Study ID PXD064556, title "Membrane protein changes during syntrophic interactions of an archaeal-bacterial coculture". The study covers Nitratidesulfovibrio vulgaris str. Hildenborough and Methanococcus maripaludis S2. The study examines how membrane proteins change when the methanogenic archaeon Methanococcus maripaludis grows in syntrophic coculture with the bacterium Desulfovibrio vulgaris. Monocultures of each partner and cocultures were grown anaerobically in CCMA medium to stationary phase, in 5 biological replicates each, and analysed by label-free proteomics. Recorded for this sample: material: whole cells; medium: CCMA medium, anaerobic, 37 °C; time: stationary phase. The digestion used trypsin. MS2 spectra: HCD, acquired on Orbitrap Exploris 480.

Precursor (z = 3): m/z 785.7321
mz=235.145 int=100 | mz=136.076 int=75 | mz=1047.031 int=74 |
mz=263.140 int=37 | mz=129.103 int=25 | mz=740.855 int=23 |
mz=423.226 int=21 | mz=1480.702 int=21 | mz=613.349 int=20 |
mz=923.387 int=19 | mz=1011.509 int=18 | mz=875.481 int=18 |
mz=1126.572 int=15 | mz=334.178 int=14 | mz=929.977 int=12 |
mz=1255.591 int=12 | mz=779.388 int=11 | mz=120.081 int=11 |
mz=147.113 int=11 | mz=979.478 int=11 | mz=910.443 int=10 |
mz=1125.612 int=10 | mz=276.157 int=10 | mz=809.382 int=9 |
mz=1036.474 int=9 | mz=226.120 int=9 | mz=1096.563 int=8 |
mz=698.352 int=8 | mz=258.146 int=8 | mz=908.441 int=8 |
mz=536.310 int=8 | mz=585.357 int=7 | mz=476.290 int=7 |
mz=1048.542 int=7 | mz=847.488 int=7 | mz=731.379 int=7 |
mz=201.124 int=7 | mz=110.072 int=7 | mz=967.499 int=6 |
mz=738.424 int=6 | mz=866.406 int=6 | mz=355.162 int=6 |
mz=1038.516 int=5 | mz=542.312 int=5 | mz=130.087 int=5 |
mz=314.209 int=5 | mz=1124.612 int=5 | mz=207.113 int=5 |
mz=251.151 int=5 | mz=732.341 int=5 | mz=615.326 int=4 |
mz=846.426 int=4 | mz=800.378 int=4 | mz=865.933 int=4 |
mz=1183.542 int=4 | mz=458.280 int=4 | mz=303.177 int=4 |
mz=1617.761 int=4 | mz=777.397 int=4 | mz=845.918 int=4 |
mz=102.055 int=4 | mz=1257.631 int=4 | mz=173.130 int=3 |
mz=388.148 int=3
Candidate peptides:
#1 YVAYKIHPQEFAENEIFEK [0.99]
Modifications: none | Formula: C111H159N25O32 | Calculated monoisotopic mass: 2354.1583 Da | Precursor error: +6.9 ppm | Explained intensity: 80% | Taxon: Methanococcus maripaludis
Identified fragments:
mz=235.145 int=100 "a2" | mz=136.076 int=75 "imm. Y" | mz=1047.031 int=74 "y17²⁺" |
mz=263.140 int=37 "b2" | mz=129.103 int=25 "y1-H2O" | mz=740.855 int=23 "y12²⁺" |
mz=423.226 int=21 "y3" | mz=1480.702 int=21 "y12" | mz=613.349 int=20 "?" |
mz=923.387 int=19 "?" | mz=1011.509 int=18 "y16²⁺" | mz=875.481 int=18 "b7" |
mz=1126.572 int=15 "?" | mz=334.178 int=14 "b3" | mz=929.977 int=12 "y15²⁺" |
mz=1255.591 int=12 "y10" | mz=779.388 int=11 "?" | mz=120.081 int=11 "imm. F" |
mz=147.113 int=11 "y1" | mz=979.478 int=11 "y8" | mz=910.443 int=10 "b15²⁺" |
mz=1125.612 int=10 "?" | mz=276.157 int=10 "y2" | mz=809.382 int=9 "y13²⁺" |
mz=1036.474 int=9 "?" | mz=226.120 int=9 "int PQ" | mz=1096.563 int=8 "y18²⁺" |
mz=698.352 int=8 "y17³⁺" | mz=258.146 int=8 "y2-H2O" | mz=908.441 int=8 "y7" |
mz=536.310 int=8 "y4" | mz=585.357 int=7 "?" | mz=476.290 int=7 "int AYKI" |
mz=1048.542 int=7 "?" | mz=847.488 int=7 "a7" | mz=731.379 int=7 "y18³⁺" |
mz=201.124 int=7 "?" | mz=110.072 int=7 "imm. H" | mz=967.499 int=6 "?" |
mz=738.424 int=6 "b6" | mz=866.406 int=6 "?" | mz=355.162 int=6 "int PQE" |
mz=1038.516 int=5 "y17-NH3²⁺" | mz=542.312 int=5 "int YKIH" | mz=130.087 int=5 "y1-NH3" |
mz=314.209 int=5 "?" | mz=1124.612 int=5 "?" | mz=207.113 int=5 "?" |
mz=251.151 int=5 "int IH" | mz=732.341 int=5 "y12-NH3²⁺" | mz=615.326 int=4 "b10²⁺" |
mz=846.426 int=4 "b14²⁺ 13C" | mz=800.378 int=4 "y13-H2O²⁺" | mz=865.933 int=4 "y14²⁺" |
mz=1183.542 int=4 "?" | mz=458.280 int=4 "?" | mz=303.177 int=4 "?" |
mz=1617.761 int=4 "y13" | mz=777.397 int=4 "?" | mz=845.918 int=4 "b14²⁺" |
mz=102.055 int=4 "imm. E" | mz=1257.631 int=4 "?" | mz=173.130 int=3 "?" |
mz=388.148 int=3 "?"